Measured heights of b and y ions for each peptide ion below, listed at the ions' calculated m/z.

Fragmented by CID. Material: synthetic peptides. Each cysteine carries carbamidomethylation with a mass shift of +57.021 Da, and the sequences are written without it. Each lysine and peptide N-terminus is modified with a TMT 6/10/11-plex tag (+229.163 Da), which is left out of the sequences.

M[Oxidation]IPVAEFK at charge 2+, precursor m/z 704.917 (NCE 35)
376.276 <0.110>[y1]  377.206 <0.220>[b1]  460.276 <0.010>[y6²⁺]  490.290 <0.250>[b2]  516.818 <0.010>[y7²⁺]
523.344 <0.210>[y2]  652.387 <0.070>[y3]  686.411 <0.070>[b4]  723.424 <0.090>[y4]  757.448 <0.030>[b5]
822.492 <0.100>[y5]  886.491 <0.110>[b6]  919.545 <1.000>[y6]  1032.629 <0.170>[y7]  1033.559 <0.070>[b7]

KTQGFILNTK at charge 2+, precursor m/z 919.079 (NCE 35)
376.276 <0.460>[y1]  477.323 <0.500>[y2]  510.816 <0.110>[b5²⁺]  567.358 <0.150>[b6²⁺]  575.345 <0.040>[y8²⁺]
587.428 <0.840>[b1]  591.366 <0.690>[y3]  623.900 <0.150>[b7²⁺]  680.921 <0.160>[b8²⁺]  688.476 <0.280>[b2]
704.450 <0.770>[y4]  731.445 <0.130>[b9²⁺]  816.534 <0.460>[b3]  817.534 <0.500>[y5]  873.556 <0.240>[b4]
964.603 <0.160>[y6]  1020.624 <0.670>[b5]  1021.624 <0.770>[y7]  1133.708 <0.840>[b6]  1149.683 <0.300>[y8]
1246.792 <0.680>[b7]  1250.731 <1.000>[y9]  1360.835 <0.570>[b8]  1461.883 <0.260>[b9]

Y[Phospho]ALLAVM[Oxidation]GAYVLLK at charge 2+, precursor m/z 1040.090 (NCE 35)
376.276 <0.540>[y1]  473.200 <0.260>[b1]  489.360 <0.300>[y2]  496.821 <0.020>[y7²⁺]  544.237 <0.180>[b2]
570.338 <0.020>[y8²⁺]  602.444 <0.430>[y3]  619.873 <0.010>[y9²⁺]  655.391 <0.050>[y10²⁺]  657.321 <0.400>[b3]
701.512 <0.300>[y4]  768.475 <0.070>[y12²⁺]  770.405 <0.940>[b4]  803.994 <0.060>[y13²⁺]  841.442 <0.940>[b5]
864.576 <0.400>[y5]  935.613 <0.230>[y6]  940.511 <0.880>[b6]  992.634 <1.000>[y7]  1087.546 <0.260>[b7]
1139.670 <0.400>[y8]  1144.568 <0.080>[b8]  1215.605 <0.240>[b9]  1238.738 <0.410>[y9]  1309.775 <0.430>[y10]
1378.668 <0.170>[b10]  1422.859 <0.140>[y11]  1477.736 <0.270>[b11]  1535.943 <0.100>[y12]  1590.820 <0.170>[b12]
1606.980 <0.090>[y13]  1703.905 <0.270>[b13]

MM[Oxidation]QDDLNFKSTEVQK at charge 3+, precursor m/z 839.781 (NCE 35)
376.276 <0.167>[y1]  603.403 <0.333>[y3]  712.929 <0.167>[y8²⁺]  751.332 <0.167>[b4]  826.493 <1.000>[y10²⁺]
866.359 <0.333>[b5]  884.006 <0.667>[y11²⁺]  920.525 <0.167>[y6]  957.971 <0.167>[b12²⁺]

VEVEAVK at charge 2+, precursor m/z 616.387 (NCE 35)
329.239 <0.480>[b1]  376.276 <0.840>[y1]  458.281 <1.000>[b2]  475.344 <0.360>[y2]  546.381 <0.860>[y3]
557.350 <0.460>[b3]  675.424 <0.670>[y4]  686.392 <0.730>[b4]  757.429 <0.520>[b5]  774.492 <0.790>[y5]
856.498 <0.560>[b6]  903.535 <0.870>[y6]

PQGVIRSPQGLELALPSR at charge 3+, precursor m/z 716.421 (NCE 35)
359.204 <0.110>[y3]  440.782 <0.200>[b6²⁺]  449.771 <0.040>[y8²⁺]  455.282 <0.080>[b2]  472.288 <0.070>[y4]
484.298 <0.090>[b7²⁺]  512.303 <0.070>[b3]  543.325 <0.120>[y5]  590.838 <0.050>[y11²⁺]  596.854 <0.070>[b9²⁺]
611.371 <0.210>[b4]  625.364 <0.060>[b10²⁺]  634.354 <0.030>[y12²⁺]  656.409 <0.310>[y6]  681.906 <0.100>[b11²⁺]
724.456 <0.130>[b5]  746.428 <0.600>[b12²⁺]  768.946 <0.060>[y14²⁺]  785.452 <0.150>[y7]  802.970 <0.370>[b13²⁺]
818.481 <0.040>[y15²⁺]  838.488 <1.000>[b14²⁺]  846.991 <0.200>[y16²⁺]  880.557 <0.030>[b6]  895.030 <0.620>[b15²⁺]
898.536 <0.060>[y8]  911.021 <0.050>[y17²⁺]  943.557 <0.030>[b16²⁺]  955.557 <0.150>[y9]  967.589 <0.020>[b7]
987.073 <0.220>[b17²⁺]  1083.616 <0.030>[y10]  1180.668 <0.150>[y11]  1249.721 <0.030>[b10]  1267.700 <0.090>[y12]